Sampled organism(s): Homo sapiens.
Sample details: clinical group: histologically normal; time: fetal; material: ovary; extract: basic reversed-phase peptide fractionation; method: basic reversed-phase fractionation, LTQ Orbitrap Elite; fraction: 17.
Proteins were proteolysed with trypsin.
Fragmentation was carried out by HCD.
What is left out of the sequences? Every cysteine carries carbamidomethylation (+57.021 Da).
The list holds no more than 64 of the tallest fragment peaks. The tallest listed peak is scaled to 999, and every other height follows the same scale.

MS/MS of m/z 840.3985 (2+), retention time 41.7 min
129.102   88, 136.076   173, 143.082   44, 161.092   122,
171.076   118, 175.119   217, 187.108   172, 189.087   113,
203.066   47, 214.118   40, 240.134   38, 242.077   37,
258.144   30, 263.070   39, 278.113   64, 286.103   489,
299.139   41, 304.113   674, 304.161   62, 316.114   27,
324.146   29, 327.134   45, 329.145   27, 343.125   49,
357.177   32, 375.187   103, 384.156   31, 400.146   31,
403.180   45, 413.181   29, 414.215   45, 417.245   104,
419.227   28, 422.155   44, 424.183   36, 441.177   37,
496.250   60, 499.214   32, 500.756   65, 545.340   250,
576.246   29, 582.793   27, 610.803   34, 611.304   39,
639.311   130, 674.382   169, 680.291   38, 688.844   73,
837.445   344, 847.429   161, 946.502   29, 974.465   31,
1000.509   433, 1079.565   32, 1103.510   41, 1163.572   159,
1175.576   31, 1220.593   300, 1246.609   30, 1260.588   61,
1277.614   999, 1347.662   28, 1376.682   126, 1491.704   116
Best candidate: TSDVGGYYYEKIER
ID confidence: confident
Modifications: none; Elemental formula: C75H110N18O26; Calculated monoisotopic mass: 1678.7839 Da; Precursor mass error: -0.8 ppm; Intensity explained: 83%; Backbone bonds with an ion: 12 of 13; Organism: Homo sapiens; Precursor neutral mass: 1678.782 Da; Residues the ladder does not order: T1-S2
Annotation: 175.119 -> y(1), 304.161 -> y(2), 417.245 -> y(3), 545.340 -> y(4), 674.382 -> y(5), 837.445 -> y(6), 1000.509 -> y(7), 500.756 -> y(7)++, 1163.572 -> y(8), 1220.593 -> y(9), 610.803 -> y(9)++, 1277.614 -> y(10), 639.311 -> y(10)++, 1376.682 -> y(11), 688.844 -> y(11)++, 1491.704 -> y(12), 189.087 -> b(2), 304.113 -> b(3), 403.180 -> b(4), 680.291 -> b(7), 1260.588 -> y(10)-NH3, 171.076 -> b(2)-H2O, 286.103 -> b(3)-H2O, 499.214 -> b(6)-H2O, 161.092 -> a(2), 375.187 -> a(4), 203.066 -> internal-SD, 214.118 -> internal-VGG, 240.134 -> internal-EK-H2O, 258.144 -> internal-EK, 278.113 -> internal-GGY, 299.139 -> internal-YY-CO, 327.134 -> internal-YY, 329.145 -> internal-DVGG, 384.156 -> internal-GYY, 441.177 -> internal-GGYY, 136.076 -> immonium Y, 611.304 -> y(9)++ isotope